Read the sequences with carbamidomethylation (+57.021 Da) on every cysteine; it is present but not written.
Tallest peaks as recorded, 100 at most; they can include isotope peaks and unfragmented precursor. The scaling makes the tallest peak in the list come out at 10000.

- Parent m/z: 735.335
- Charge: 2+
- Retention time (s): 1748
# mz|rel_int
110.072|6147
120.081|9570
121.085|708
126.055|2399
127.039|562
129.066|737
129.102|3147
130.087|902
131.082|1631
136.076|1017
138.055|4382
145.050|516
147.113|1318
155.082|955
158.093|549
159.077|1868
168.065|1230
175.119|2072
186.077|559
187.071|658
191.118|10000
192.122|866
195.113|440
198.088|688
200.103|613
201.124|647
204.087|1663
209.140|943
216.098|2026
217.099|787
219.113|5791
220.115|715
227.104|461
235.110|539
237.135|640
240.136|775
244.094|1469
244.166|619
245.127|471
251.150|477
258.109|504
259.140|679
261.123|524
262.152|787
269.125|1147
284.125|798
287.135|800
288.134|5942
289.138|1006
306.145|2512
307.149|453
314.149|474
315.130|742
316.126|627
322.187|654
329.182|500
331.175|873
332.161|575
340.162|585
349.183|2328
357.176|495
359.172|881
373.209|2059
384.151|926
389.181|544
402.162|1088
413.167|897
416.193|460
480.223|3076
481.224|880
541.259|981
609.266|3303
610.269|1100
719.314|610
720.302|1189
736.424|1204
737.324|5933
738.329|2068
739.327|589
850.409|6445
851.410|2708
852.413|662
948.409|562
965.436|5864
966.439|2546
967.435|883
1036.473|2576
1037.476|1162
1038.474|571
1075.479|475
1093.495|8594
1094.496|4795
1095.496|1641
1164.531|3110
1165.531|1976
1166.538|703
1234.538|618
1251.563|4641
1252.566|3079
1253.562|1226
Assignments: 175.119 y1, 262.152 y2, 349.183 y3, 480.223 y4, 609.266 y5, 737.324 y6, 850.409 y7, 965.436 y8, 1036.473 y9, 1093.495 y10, 1164.531 y11, 1251.563 y12, 219.113 b2, 306.145 b3, 158.093 y1-NH3, 245.127 y2-NH3, 331.175 y3-H2O, 332.161 y3-NH3, 719.314 y6-H2O, 720.302 y6-NH3, 948.409 y8-NH3, 1075.479 y10-H2O, 1234.538 y12-NH3, 288.134 b3-H2O, 359.172 b4-H2O, 416.193 b5-H2O, 191.118 a2, 129.066 int AG, 131.082 int SA-CO, 159.077 int SA, 187.071 int AD, 198.088 int SAG-H2O, 200.103 int AGA, 216.098 int SAG, 217.099 int FS-H2O, 235.110 int FS, 244.094 int GAD, 258.109 int QE, 287.135 int SAGA, 315.130 int AGAD, 357.176 int DIQ, 120.081 F immonium, 121.085 F immonium M+1, 192.122 a2 M+1, 220.115 b2 M+1, 289.138 b3-H2O M+1, 307.149 b3 M+1, 481.224 y4 M+1, 610.269 y5 M+1, 738.329 y6 M+1, 739.327 y6 M+2, 851.410 y7 M+1, 852.413 y7 M+2, 966.439 y8 M+1, 967.435 y8 M+2, 1037.476 y9 M+1, 1038.474 y9 M+2, 1094.496 y10 M+1, 1095.496 y10 M+2, 1165.531 y11 M+1, 1166.538 y11 M+2, 1252.566 y12 M+1, 1253.562 y12 M+2
Likeliest peptide: AFSAGADIQEMSSR, near certain
Elemental formula: C60H96N18O23S | Intensity explained: 75% | Cleavages seen: 12 of 13 | Taxon: Trichuris suis | Observed mass: 1468.655 Da

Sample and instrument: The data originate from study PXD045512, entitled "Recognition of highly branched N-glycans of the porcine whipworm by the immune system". Source species: Trichuris suis. SDS-PAGE band excised, reduced, alkylated, in-gel trypsin digestion; nano-LC on Acclaim PepMap C18 (25 cm) with acetonitrile/formic acid gradient; Q Exactive HF Orbitrap, positive mode, top-10 HCD data-dependent acquisition. Proteolytic enzyme: trypsin.